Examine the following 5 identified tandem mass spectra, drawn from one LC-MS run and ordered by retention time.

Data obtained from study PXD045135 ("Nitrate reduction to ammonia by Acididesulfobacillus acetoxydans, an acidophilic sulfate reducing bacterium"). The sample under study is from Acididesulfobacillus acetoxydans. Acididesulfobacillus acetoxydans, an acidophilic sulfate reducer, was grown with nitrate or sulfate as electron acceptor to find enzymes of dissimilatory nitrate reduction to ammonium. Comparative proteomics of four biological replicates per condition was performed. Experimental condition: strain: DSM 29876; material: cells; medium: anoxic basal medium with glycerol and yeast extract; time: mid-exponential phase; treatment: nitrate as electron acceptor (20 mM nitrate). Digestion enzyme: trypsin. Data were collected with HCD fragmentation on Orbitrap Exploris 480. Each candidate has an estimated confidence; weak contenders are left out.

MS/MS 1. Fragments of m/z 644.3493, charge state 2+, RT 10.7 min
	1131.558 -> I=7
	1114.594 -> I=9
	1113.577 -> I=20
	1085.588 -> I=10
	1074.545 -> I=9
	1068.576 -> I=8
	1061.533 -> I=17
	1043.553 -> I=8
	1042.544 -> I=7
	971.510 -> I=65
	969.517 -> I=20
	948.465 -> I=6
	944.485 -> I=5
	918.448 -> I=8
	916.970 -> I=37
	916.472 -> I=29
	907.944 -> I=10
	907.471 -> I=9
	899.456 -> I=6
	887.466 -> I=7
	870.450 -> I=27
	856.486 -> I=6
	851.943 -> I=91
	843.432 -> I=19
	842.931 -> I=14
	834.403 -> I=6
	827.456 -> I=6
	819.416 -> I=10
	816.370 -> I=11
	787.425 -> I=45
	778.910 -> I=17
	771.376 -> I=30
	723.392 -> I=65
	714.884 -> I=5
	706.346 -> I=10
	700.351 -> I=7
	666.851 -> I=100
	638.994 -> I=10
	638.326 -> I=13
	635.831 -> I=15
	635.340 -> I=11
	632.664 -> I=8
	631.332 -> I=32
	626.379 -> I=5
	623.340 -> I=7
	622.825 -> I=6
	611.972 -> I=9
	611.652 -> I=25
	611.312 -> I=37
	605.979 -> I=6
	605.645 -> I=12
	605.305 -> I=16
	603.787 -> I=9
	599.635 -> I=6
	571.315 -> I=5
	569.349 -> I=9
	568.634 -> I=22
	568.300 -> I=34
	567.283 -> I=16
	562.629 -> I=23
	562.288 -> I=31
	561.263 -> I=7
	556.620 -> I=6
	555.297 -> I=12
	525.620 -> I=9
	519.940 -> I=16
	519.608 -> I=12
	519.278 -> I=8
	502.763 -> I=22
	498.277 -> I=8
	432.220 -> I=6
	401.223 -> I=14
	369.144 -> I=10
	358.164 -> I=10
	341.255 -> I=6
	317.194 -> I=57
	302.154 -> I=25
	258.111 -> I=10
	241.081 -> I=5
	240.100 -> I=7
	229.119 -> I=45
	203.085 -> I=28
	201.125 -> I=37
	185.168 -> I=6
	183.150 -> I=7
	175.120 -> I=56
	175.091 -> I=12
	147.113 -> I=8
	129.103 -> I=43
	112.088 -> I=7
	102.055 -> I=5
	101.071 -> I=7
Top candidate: MAVVVAREDAAR
Probability correct: 0.99
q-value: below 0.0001 | Species: Acididesulfobacillus acetoxydans | Order not shown by the fragments: M1-A2, V5-R7
Peaks accounted for: 102.055 [Imm-E], 112.088 [Imm-R-NH3], 175.091 [a2], 175.120 [y1], 203.085 [b2], 258.111 [int DAA], 302.154 [b3], 317.194 [y3], 401.223 [b4], 432.220 [y4], 561.263 [y5], 635.340 [precursor-H2O(2+)], 635.831 [precursor-NH3(2+)], 700.351 [y6-NH3], 771.376 [y7-NH3], 856.486 [b8], 870.450 [y8-NH3], 887.466 [y8], 969.517 [y9-NH3], 971.510 [b9], 1042.544 [b10], 1043.553 [b10 isotope], 1068.576 [y10-NH3], 1113.577 [b11]

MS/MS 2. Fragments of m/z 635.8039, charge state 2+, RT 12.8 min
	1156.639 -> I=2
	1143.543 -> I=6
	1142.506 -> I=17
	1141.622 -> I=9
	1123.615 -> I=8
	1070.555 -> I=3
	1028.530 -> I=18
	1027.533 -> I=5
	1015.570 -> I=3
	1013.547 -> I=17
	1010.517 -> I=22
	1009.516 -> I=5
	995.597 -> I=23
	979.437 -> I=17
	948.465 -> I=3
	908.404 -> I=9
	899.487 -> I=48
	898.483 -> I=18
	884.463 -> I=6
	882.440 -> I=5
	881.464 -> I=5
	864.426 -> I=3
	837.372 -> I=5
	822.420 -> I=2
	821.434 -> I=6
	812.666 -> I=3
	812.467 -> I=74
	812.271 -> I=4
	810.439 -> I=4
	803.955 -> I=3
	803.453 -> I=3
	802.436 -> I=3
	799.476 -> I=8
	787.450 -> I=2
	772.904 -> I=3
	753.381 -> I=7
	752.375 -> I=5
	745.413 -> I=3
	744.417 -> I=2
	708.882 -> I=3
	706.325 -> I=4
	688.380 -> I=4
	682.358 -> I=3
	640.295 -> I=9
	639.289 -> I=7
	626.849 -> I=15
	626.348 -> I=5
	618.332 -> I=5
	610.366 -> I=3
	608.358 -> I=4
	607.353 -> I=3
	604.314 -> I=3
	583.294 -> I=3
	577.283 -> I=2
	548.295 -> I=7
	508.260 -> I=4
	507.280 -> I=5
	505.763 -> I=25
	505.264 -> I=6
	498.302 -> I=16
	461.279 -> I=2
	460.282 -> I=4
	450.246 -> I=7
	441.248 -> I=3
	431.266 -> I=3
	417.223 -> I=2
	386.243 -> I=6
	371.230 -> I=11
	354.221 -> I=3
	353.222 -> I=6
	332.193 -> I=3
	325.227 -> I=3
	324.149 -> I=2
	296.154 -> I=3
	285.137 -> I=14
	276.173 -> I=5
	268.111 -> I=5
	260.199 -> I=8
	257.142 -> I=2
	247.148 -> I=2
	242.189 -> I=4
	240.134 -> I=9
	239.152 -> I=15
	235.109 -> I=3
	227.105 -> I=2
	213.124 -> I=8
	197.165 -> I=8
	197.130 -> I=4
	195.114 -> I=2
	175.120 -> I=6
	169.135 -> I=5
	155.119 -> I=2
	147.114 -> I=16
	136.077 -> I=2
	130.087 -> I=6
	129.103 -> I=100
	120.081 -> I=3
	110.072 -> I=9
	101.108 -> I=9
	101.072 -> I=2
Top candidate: KYAAMEAEMAR
Probability correct: 0.90
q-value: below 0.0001 | Species: Acididesulfobacillus acetoxydans | Order not shown by the fragments: A7-A10
Peaks accounted for: 101.108 [a1], 136.077 [Imm-Y], 175.120 [y1], 577.283 [y5], 706.325 [y6], 837.372 [y7], 908.404 [y8], 979.437 [y9], 1142.506 [y10]
Probable second peptide in the scan: KIEPGHFAEIK, 2+, precursor 634.86. Ions: 147.114 [y1], 242.189 [b2], 260.199 [y2], 371.230 [b3], 460.282 [y4], 607.353 [y5], 898.483 [y8], 1009.516 [b9], 1027.533 [y9]

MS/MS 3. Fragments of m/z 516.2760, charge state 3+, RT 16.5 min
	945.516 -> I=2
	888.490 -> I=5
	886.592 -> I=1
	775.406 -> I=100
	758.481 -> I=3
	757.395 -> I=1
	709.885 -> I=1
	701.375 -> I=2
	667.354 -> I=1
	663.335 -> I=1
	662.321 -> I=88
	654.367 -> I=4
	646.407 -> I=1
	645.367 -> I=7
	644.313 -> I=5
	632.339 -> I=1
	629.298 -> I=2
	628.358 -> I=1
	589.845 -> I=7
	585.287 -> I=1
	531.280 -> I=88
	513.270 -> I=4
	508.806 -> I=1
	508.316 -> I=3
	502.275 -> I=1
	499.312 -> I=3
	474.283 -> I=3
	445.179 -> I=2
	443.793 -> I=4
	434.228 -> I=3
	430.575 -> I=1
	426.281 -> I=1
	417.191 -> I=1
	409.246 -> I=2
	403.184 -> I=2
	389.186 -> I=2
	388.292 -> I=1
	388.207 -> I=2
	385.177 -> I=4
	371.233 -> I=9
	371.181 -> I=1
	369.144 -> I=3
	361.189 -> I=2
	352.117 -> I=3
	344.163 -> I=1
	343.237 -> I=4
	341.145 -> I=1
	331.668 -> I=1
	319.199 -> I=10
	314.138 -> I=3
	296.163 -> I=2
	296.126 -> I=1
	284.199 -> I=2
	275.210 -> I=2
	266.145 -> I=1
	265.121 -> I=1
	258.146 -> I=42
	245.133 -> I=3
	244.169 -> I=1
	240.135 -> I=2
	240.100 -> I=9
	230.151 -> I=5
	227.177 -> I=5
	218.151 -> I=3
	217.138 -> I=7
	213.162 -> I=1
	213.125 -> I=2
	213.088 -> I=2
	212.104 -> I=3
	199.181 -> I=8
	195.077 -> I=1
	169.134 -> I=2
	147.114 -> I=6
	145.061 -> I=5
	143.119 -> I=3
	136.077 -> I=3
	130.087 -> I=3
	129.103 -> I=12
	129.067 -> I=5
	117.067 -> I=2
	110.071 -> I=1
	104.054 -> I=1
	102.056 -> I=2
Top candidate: [Gln->pyro-Glu]-QQEYEKLQEIKK
Probability correct: 0.90
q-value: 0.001 | Species: Acididesulfobacillus acetoxydans | Order not shown by the fragments: Q1-Q2, L7-E9
Peaks accounted for: 102.056 [Imm-E], 129.103 [y1-H2O], 130.087 [y1-NH3], 136.077 [Imm-Y], 147.114 [y1], 212.104 [a2], 240.100 [b2], 275.210 [y2], 341.145 [a3], 352.117 [b3-NH3], 369.144 [b3], 371.233 [y6-NH3(2+)], 388.292 [y3], 443.793 [y7(2+)], 499.312 [y8-H2O(2+)], 508.316 [y8(2+)], 589.845 [y9(2+)], 645.367 [y10-H2O(2+)], 654.367 [y10(2+)], 709.885 [y11-NH3(2+)], 758.481 [y6]
Probable second peptide in the scan: SGIIMPDTAK, 2+, precursor 516.78. Ions: 145.061 [b2], 218.151 [y2], 258.146 [b3], 319.199 [y3], 434.228 [y4], 502.275 [b5], 531.280 [y5], 662.321 [y6], 775.406 [y7], 888.490 [y8], 945.516 [y9]

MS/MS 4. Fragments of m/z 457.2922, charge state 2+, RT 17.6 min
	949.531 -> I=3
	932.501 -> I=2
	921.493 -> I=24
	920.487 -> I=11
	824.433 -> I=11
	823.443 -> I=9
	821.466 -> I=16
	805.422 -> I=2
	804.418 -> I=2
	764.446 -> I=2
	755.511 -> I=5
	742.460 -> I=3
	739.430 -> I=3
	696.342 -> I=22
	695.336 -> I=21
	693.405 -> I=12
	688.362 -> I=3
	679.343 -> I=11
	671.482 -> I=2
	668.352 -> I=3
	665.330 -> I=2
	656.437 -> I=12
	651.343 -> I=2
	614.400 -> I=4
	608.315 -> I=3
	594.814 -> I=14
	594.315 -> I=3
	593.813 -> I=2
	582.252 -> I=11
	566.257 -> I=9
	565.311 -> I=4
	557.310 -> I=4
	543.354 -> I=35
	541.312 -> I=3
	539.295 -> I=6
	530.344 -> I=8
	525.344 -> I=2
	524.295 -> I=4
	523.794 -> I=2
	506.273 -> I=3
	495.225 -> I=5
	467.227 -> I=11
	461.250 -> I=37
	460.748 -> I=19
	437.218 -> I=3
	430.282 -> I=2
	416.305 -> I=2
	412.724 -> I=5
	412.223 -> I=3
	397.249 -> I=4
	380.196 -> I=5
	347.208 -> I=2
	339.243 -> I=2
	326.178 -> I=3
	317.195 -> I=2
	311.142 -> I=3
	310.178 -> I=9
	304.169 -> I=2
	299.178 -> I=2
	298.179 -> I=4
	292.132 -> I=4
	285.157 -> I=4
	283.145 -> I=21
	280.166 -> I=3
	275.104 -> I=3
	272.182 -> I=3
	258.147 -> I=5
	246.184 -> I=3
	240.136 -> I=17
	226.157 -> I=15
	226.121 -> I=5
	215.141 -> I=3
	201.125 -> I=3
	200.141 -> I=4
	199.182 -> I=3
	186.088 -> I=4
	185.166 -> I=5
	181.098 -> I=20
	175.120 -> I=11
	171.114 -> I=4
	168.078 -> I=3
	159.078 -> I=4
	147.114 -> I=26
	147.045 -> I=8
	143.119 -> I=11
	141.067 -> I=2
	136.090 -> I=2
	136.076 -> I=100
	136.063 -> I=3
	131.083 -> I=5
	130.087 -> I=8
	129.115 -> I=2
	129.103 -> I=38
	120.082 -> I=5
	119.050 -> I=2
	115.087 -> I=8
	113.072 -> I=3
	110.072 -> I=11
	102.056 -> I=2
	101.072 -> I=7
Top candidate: GTVIPTVVK
Probability correct: 0.99
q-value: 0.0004 | Species: Acididesulfobacillus acetoxydans | Order not shown by the fragments: G1-T2, P5-V7
Peaks accounted for: 129.103 [y1-H2O], 130.087 [y1-NH3], 131.083 [a2], 141.067 [b2-H2O], 147.114 [y1], 159.078 [b2], 215.141 [y4-NH3(2+)], 240.136 [b3-H2O], 246.184 [y2], 258.147 [b3], 272.182 [y5(2+)], 525.344 [y5-H2O], 543.354 [y5], 656.437 [y6], 755.511 [y7]
Probable second peptide in the scan: VADLHEIPQGAYNIRK, 4+, precursor 456.75. Ions: 171.114 [b2], 416.305 [y3], 530.344 [y4], 665.330 [b6], 764.446 [y6], 821.466 [y7], 949.531 [y8]

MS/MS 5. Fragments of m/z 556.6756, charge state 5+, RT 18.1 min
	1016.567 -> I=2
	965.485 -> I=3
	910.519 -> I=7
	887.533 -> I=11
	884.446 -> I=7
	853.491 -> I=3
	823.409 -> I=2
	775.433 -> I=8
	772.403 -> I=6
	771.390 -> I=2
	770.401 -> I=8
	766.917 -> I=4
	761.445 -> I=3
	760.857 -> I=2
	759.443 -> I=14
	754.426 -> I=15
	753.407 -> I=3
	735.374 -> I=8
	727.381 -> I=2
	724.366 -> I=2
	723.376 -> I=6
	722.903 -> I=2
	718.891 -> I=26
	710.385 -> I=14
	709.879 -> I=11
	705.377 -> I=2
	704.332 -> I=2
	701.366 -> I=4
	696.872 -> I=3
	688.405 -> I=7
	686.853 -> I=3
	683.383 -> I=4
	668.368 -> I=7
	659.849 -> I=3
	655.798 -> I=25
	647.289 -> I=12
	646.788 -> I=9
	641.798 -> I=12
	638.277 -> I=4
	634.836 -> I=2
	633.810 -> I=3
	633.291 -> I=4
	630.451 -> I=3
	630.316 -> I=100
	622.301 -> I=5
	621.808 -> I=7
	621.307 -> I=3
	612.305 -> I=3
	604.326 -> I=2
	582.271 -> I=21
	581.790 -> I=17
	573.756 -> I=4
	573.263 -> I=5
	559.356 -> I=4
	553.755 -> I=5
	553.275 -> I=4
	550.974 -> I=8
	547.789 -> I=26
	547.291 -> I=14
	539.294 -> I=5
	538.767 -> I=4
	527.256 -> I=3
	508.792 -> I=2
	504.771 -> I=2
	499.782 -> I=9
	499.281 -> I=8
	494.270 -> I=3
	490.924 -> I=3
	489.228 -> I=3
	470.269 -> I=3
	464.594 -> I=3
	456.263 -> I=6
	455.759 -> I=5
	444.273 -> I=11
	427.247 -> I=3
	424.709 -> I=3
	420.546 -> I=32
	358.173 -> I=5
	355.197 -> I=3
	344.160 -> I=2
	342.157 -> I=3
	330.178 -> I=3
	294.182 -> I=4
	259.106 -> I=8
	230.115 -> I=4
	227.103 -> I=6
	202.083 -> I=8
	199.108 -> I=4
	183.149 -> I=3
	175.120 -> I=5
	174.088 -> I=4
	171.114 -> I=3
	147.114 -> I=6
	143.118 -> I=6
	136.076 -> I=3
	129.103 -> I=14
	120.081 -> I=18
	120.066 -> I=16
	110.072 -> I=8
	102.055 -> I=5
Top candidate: FGHYKEGQESFPLPGKEGREEMAR
Probability correct: 0.90
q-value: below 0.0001 | Species: Acididesulfobacillus acetoxydans | Order not shown by the fragments: G2-H3, Y4-F11, G18-A23
Peaks accounted for: 102.055 [Imm-E], 110.072 [Imm-H], 120.081 [Imm-F], 136.076 [Imm-Y], 175.120 [y1], 342.157 [b3], 420.546 [y11(3+)], 424.709 [y7(2+)], 489.228 [y8(2+)], 527.256 [y23(5+)], 553.275 [y9(2+)], 573.263 [b10-H2O(2+)], 573.756 [b10-NH3(2+)], 581.790 [y10(2+)], 621.307 [y11-H2O(2+)], 621.808 [y11-NH3(2+)], 630.316 [y11(2+)], 646.788 [b11-H2O(2+)], 647.289 [b11-NH3(2+)], 655.798 [b11(2+)], 686.853 [y12(2+)], 704.332 [b12(2+)], 735.374 [y13(2+)], 760.857 [b13(2+)]